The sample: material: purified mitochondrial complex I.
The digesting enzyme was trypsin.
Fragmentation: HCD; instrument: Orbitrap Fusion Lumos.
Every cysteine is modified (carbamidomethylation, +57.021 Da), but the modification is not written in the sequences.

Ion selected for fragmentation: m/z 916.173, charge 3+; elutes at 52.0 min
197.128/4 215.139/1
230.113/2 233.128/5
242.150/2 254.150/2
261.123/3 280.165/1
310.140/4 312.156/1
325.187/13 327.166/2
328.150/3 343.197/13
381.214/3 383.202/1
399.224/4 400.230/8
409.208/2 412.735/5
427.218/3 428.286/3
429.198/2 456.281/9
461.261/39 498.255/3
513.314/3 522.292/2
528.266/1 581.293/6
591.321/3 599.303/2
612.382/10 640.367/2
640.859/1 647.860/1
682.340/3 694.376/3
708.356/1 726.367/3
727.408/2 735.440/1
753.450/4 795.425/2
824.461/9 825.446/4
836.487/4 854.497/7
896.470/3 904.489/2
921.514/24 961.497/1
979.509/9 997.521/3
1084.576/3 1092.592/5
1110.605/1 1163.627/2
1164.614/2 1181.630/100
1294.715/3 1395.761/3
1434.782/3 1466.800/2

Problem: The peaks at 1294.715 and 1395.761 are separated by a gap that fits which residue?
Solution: Gap 101.046: threonine (T), residue mass 101.048.

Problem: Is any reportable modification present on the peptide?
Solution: No modifications to list.

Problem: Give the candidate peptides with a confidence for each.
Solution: LTQLPSLTPTEVATLPYPPDVLPGAR
Confidence: very high, 99%

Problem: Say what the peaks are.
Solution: b_2-H2O (197.13), b_2 (215.14), int(TQ) (230.11), int(PY-CO) (233.13), int(QL) (242.15), int(PY) (261.12), int(PPD) (310.14), int(PDV) (312.16), b_3-H2O (325.19), int(PTE) (328.15), b_3 (343.20), y_4-NH3 (383.20), int(PSLT) (399.22), y_4 (400.23), int(PPDV) (409.21), y_8++ (412.74), int(PTEV) (427.22), a_4 (428.29), int(TPTE) (429.20), b_4 (456.28), y_9++ (461.26), int(PTEVA) (498.26), y_5 (513.31), int(PPDVL) (522.29), y_11++ (591.32), int(PTEVAT) (599.30), y_6 (612.38), b_6 (640.37), y_12++ (647.86), y_7 (727.41), b_7-H2O (735.44), b_7 (753.45), y_8 (824.46), b_8-H2O (836.49), b_8 (854.50), y_9-NH3 (904.49), y_9 (921.51), y_10 (1084.58), b_11-H2O (1163.63), b_11-NH3 (1164.61), b_11 (1181.63), y_12 (1294.72), y_13 (1395.76), b_14-H2O (1434.78), y_14 (1466.80)